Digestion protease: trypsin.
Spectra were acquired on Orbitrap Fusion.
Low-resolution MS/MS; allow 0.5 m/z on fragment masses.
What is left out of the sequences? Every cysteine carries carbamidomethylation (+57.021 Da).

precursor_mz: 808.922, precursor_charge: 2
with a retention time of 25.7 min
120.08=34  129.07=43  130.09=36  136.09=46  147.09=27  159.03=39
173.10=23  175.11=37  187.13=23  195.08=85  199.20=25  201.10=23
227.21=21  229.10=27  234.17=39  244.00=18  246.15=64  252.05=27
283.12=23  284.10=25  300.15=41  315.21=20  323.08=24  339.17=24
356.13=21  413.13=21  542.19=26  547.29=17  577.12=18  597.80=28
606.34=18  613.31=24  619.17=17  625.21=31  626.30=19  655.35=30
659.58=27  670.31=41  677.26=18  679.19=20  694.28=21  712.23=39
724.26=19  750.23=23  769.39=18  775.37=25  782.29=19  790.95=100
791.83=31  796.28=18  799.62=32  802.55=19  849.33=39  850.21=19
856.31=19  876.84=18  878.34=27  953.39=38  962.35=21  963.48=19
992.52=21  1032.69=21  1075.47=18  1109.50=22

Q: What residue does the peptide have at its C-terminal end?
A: Lysine (K).

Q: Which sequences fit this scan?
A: GEILELIHSPYMSK (99%)

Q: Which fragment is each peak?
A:
y1-H2O+ 129.07
imm(Y) 136.09
y1+ 147.09
a2+ 159.03
b2+ 187.13
y2+ 234.17
b3+ 300.15
b4+ 413.13
b5+ 542.19
y5+ 625.21
b6+ 655.35
y11++ 659.58
y6-H2O+ 694.28
y6+ 712.23
prec-H2O++ 799.62
y7+ 849.33
y7+ isotope 850.21
y8+ 962.35
b9+ 992.52
y9+ 1075.47

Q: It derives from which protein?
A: Zinc finger protein ZIPIC (ZIPIC, Q9VAB8, Drosophila melanogaster), residues 73 to 86.

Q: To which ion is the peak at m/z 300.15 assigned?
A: The identity of the m/z 300.15 peak is b3+: the first 3 residues (GEI), charge 1+.